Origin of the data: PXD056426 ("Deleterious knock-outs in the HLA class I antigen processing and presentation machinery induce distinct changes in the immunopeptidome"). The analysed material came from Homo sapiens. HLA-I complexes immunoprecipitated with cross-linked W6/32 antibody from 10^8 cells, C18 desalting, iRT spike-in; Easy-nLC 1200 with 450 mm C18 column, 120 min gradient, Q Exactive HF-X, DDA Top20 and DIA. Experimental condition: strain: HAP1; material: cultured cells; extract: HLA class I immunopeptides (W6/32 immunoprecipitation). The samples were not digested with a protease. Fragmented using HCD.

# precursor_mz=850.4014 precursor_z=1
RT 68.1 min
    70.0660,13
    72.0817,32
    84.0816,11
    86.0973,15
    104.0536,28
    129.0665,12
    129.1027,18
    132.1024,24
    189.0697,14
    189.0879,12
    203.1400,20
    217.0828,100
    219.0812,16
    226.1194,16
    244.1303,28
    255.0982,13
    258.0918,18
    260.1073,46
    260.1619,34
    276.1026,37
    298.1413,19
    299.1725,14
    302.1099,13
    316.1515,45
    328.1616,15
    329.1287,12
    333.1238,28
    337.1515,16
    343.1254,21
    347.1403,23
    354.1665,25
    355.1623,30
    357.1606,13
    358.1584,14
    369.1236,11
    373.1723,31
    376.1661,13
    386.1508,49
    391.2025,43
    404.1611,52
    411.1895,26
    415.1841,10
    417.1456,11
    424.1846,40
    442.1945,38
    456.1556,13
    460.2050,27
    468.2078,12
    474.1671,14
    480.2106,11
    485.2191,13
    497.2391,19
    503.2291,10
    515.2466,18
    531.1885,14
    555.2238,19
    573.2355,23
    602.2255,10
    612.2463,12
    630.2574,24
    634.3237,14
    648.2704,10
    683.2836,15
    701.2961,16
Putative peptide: SEVGSMGAL - 0.99
Modifications: none; Error: +4.6 ppm; Explained intensity: 57%; Backbone bonds with an ion: 7 of 8
Explained peaks: 132.1024 [y1], 203.1400 [y2], 260.1619 [y3], 391.2025 [y4], 634.3237 [y7], 217.0828 [b2], 316.1515 [b3], 373.1723 [b4], 460.2050 [b5], 648.2704 [b7], 355.1623 [b4-H2O], 442.1945 [b5-H2O], 573.2355 [b6-H2O], 630.2574 [b7-H2O], 701.2961 [b8-H2O], 189.0879 [a2], 129.0665 [internal GA], 189.0697 [internal MG], 219.0812 [internal SM], 226.1194 [internal VGS-H2O], 244.1303 [internal VGS], 258.0918 [internal GSM-H2O], 260.1073 [internal MGA], 276.1026 [internal GSM], 333.1238 [internal GSMG], 347.1403 [internal SMGA], 72.0817 [imm(V)], 86.0973 [imm(L/I)], 104.0536 [imm(M)]